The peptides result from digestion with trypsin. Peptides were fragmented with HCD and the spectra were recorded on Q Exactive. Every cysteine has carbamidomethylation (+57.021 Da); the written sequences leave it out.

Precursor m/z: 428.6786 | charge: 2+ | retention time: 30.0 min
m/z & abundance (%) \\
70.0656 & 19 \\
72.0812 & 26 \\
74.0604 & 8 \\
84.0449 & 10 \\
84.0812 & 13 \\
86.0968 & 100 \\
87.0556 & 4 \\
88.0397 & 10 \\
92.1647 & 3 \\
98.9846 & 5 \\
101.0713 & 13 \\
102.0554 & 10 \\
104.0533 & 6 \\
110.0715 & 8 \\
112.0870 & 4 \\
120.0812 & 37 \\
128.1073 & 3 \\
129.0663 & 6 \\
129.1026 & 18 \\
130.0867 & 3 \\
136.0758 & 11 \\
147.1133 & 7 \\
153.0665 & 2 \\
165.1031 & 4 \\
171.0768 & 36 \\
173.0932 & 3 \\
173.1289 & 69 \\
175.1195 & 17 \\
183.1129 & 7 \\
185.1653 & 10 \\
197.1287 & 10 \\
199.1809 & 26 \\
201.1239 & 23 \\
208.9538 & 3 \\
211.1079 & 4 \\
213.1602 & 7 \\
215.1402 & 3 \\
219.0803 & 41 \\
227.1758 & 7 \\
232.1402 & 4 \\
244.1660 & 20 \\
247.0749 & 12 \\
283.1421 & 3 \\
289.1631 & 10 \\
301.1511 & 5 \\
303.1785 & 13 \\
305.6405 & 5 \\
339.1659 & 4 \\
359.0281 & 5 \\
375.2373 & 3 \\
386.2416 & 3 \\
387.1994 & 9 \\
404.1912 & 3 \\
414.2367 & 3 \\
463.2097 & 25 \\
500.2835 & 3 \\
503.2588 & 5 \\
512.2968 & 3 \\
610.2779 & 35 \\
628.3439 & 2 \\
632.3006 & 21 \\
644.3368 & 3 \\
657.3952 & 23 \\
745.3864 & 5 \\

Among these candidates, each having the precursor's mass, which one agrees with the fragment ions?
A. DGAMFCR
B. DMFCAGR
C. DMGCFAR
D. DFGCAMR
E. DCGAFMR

Answer: B (DMFCAGR). Number of matched b and y ions: 1 for A, 7 for B, 4 for C, 1 for D and 1 for E.

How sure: secure
Fragment ions:
219.08,a2+
120.08,imm. F
610.28,y5+
463.21,y4+
175.12,y1+
303.18,y3+
247.07,b2+
88.04,a1+
104.05,imm. M
305.64,y5++
232.14,y2+
112.09,imm. R-NH3